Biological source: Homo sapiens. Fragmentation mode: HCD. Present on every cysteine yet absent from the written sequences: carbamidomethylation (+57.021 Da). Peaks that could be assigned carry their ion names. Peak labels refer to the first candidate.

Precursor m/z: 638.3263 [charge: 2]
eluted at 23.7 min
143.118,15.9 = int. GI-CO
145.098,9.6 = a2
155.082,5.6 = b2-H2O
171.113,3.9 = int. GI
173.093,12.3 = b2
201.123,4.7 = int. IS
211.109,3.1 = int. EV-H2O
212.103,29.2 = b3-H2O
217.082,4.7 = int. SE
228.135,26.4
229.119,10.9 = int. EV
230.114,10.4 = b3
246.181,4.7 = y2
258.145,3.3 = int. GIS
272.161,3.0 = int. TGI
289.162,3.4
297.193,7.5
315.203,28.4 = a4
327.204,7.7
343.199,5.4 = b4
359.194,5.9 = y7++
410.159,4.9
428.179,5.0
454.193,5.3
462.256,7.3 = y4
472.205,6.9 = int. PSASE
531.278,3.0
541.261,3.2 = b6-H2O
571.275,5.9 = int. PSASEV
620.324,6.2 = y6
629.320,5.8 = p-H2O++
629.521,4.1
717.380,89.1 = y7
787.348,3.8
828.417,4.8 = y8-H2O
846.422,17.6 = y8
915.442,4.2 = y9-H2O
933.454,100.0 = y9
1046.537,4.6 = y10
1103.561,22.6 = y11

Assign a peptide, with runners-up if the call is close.
* ATGISEPSASEVK 0.99

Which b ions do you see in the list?
b2, b3 and b4.